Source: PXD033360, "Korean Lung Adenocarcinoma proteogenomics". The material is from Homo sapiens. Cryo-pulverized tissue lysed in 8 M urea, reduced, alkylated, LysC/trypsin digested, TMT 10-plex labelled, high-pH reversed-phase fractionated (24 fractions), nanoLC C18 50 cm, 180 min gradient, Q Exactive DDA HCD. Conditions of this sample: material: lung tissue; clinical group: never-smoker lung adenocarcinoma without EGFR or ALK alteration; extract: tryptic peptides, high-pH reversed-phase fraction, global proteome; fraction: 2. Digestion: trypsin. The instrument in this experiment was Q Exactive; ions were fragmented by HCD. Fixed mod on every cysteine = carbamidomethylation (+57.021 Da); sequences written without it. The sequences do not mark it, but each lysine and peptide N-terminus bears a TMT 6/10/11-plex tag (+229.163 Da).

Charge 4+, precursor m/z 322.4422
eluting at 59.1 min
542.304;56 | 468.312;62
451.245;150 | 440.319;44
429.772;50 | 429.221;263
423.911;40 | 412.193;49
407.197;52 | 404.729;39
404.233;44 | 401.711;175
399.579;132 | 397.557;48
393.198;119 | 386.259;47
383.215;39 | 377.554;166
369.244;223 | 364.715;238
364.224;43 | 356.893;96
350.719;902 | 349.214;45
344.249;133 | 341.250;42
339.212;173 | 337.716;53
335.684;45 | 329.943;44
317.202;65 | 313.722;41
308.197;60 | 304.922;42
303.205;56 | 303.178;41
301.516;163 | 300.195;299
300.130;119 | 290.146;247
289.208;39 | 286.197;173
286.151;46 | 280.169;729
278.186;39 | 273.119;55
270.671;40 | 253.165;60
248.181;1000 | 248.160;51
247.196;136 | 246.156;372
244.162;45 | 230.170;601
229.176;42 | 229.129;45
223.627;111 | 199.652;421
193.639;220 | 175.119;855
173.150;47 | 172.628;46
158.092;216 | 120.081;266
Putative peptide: RVNELRDR (0.99)
Calculated mass: 1285.7418 Da | Matched intensity: 43% | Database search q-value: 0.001 | Protein match: Apoptosis-stimulating of p53 protein 2 (TP53BP2, Q13625) | Precursor neutral mass: 1285.740 Da
Peak assignments:
542.304;56 "y4-NH3" | 468.312;62 "b2-NH3"
451.245;150 "y7(2+)" | 440.319;44 "unknown"
429.772;50 "unknown" | 429.221;263 "y3-NH3"
423.911;40 "unknown" | 412.193;49 "unknown"
407.197;52 "unknown" | 404.729;39 "unknown"
404.233;44 "unknown" | 401.711;175 "y6(2+)"
399.579;132 "unknown" | 397.557;48 "unknown"
393.198;119 "y6-NH3(2+)" | 386.259;47 "unknown"
383.215;39 "unknown" | 377.554;166 "unknown"
369.244;223 "unknown" | 364.715;238 "b4(2+)"
364.224;43 "unknown" | 356.893;96 "unknown"
350.719;902 "unknown" | 349.214;45 "unknown"
344.249;133 "unknown" | 341.250;42 "unknown"
339.212;173 "unknown" | 337.716;53 "unknown"
335.684;45 "y5-H2O(2+)" | 329.943;44 "unknown"
317.202;65 "unknown" | 313.722;41 "unknown"
308.197;60 "unknown" | 304.922;42 "unknown"
303.205;56 "unknown" | 303.178;41 "unknown"
301.516;163 "unknown" | 300.195;299 "b3(2+)"
300.130;119 "unknown" | 290.146;247 "y2"
289.208;39 "unknown" | 286.197;173 "unknown"
286.151;46 "unknown" | 280.169;729 "y4(2+)"
278.186;39 "unknown" | 273.119;55 "y2-NH3"
270.671;40 "unknown" | 253.165;60 "unknown"
248.181;1000 "unknown" | 248.160;51 "unknown"
247.196;136 "unknown" | 246.156;372 "unknown"
244.162;45 "unknown" | 230.170;601 "whole tag"
229.176;42 "unknown" | 229.129;45 "unknown"
223.627;111 "y3(2+)" | 199.652;421 "unknown"
193.639;220 "b1(2+)" | 175.119;855 "y1"
173.150;47 "unknown" | 172.628;46 "unknown"
158.092;216 "y1-NH3" | 120.081;266 "unknown"